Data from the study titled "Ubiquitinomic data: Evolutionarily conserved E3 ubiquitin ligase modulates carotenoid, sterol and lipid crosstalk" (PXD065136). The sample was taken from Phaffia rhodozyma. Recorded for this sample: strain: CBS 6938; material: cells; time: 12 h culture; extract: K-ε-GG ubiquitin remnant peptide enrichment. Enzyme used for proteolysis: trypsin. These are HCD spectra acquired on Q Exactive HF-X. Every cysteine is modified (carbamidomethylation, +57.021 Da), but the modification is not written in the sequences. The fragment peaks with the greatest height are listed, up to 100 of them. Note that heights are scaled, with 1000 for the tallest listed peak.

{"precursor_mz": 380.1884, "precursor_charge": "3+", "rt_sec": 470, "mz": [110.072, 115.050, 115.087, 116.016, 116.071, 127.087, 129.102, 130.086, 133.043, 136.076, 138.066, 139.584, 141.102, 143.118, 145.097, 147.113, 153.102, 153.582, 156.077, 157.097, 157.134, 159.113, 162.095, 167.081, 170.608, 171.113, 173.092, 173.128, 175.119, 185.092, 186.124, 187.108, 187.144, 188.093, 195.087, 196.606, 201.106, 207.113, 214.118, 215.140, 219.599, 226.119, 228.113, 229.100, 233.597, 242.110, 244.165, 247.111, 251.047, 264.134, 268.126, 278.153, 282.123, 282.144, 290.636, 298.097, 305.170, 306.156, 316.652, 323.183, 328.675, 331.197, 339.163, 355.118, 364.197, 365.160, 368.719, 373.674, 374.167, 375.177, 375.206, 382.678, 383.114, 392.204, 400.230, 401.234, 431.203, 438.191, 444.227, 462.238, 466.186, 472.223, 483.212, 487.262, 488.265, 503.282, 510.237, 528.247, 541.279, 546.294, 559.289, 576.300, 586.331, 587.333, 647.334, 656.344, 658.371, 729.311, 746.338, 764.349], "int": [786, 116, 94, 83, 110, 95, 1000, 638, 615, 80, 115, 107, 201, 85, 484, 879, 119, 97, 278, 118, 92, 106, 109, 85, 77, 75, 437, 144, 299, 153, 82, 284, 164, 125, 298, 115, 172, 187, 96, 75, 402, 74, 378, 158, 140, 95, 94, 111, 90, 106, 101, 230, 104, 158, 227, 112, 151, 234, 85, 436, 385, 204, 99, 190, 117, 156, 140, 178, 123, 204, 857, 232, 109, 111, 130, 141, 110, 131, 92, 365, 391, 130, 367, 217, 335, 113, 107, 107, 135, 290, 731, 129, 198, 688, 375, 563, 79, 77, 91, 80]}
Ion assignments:
mz,ion
147.113,y1
278.153,y2
375.206,y3
462.238,y4
559.289,y5
656.344,y6
328.675,y6++
186.124,b2
323.183,b3
162.095,b3++
483.212,b4
242.110,b4++
290.636,b5++
339.163,b6++
764.349,b7
382.678,b7++
431.203,b8++
129.102,y1-H2O
130.086,y1-NH3
444.227,y4-H2O
541.279,y5-H2O
305.170,b3-H2O
306.156,b3-NH3
153.582,b3-NH3++
466.186,b4-NH3
233.597,b4-NH3++
282.123,b5-NH3++
746.338,b7-H2O
373.674,b7-H2O++
374.167,b7-NH3++
157.097,int(PS-CO)
167.081,int(PS-H2O)
185.092,int(PS)
195.087,int(GH)
201.106,int(PM-CO)
229.100,int(PM)
264.134,int(PPS-H2O)
282.144,int(PPS)
298.097,int(HC)
355.118,int(GHC)
510.237,int(PPSPM)
110.072,imm H
133.043,imm C(cam)
Likeliest peptide: KGHCPPSPMK [very strong]
Mods: only the fixed ones; Matched intensity: 56%; Protein match: Ribosomal protein S35, mitochondrial (A0A0F7SF63); Protein positions: 352-361; Observed mass: 1137.543 Da; Stretches of unproven order: K1-G2